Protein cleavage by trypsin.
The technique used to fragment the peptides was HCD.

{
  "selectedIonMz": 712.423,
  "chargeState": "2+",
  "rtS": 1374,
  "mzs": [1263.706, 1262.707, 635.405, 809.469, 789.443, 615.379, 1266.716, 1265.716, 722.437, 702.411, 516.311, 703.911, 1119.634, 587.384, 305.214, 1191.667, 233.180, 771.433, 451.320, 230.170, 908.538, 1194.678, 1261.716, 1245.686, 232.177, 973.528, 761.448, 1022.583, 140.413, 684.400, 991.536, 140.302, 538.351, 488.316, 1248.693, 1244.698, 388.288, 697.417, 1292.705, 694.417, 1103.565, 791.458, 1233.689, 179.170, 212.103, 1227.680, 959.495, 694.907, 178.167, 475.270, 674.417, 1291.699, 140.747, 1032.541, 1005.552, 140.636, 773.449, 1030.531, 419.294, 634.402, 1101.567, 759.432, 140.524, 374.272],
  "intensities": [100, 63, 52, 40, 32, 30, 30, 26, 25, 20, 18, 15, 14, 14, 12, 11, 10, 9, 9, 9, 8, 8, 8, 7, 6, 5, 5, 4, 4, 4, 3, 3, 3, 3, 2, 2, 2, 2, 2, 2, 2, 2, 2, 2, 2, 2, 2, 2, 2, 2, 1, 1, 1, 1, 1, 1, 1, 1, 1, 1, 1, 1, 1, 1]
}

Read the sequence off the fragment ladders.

Precursor record: m/z 712.423 | charge 2+ | neutral mass 1422.831 Da.

y series, read from the C-terminus, starting from water plus a proton (19.018):
y1 451.320: +432.302 = K(+304.21)
y2 538.351: +87.031 = S
y3 635.405: +97.054 = P
y4 722.437: +87.032 = S
y5 809.469: +87.032 = S
y6 908.538: +99.069 = V
y7 1022.583: +114.045 = N
The last y ion falls 401.26 short of MH+, which corresponds to P with the terminal +304.21

Beginning at a proton (1.007), read the b ions from the N-terminus:
b2 516.311: +515.304 = a gap consistent with N + P, after taking off the terminal +304.21
b3 615.379: +99.068 = V
b4 702.411: +87.032 = S
b5 789.443: +87.032 = S
b7 973.528: +184.085 = a gap consistent with P + S
Difference between MH+ less water and the last b ion: 432.30 = K(+304.21)

The matching peptide is [TMTpro]-PNVSSPSK[TMTpro]; 1422.833 Da is its calculated mass.

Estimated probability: 99%
Peaks accounted for: 451.32 = y1 | 538.35 = y2 | 635.41 = y3 | 722.44 = y4 | 809.47 = y5 | 908.54 = y6 | 1022.58 = y7 | 516.31 = b2 | 615.38 = b3 | 702.41 = b4 | 789.44 = b5 | 973.53 = b7 | 791.46 = y5-H2O | 1005.55 = y7-NH3 | 684.40 = b4-H2O | 771.43 = b5-H2O | 374.27 = a1 | 488.32 = a2 | 587.38 = a3 | 674.42 = a4 | 761.45 = a5 | 703.91 = precursor-NH3 2+ | 305.21 = tag ion